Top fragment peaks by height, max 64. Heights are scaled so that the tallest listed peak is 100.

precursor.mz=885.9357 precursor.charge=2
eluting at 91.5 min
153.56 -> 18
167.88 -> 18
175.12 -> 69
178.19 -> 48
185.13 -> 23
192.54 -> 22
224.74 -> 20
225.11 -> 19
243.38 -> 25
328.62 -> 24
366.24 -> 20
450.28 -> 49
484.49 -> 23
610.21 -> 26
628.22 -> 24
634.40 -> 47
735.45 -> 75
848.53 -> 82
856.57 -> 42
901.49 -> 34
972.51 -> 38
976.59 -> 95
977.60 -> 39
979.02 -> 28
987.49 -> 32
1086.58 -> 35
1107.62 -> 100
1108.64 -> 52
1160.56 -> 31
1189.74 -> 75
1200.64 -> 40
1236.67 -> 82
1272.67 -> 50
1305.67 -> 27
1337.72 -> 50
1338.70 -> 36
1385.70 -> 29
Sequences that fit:
* DGSSSTEMQLTAIFKR (99%)
Mods: none; Chemical formula: C74H123N21O27S; Mass error: -2.8 ppm; Intensity explained: 43%; Bonds covered: 9 of 15; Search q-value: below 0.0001; Observed mass: 1769.857 Da; Stretches of unproven order: D1-S5, A12-I13, F14-K15
Ion assignments:
ion	m/z
y(1)	175.12
y(3)	450.28
y(5)	634.40
y(6)	735.45
y(7)	848.53
y(8)	976.59
y(9)	1107.62
y(10)	1236.67
y(11)	1337.72
internal AI	185.13

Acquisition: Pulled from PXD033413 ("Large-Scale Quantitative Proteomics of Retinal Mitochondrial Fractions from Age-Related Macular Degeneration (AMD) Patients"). Source organism: Homo sapiens. Sample conditions: material: retinal pigment epithelium, organelle-enriched fraction; clinical group: early AMD (Minnesota Grading System stage 2). The enzyme used for digestion was trypsin. The instrument in this experiment was Orbitrap Fusion Lumos.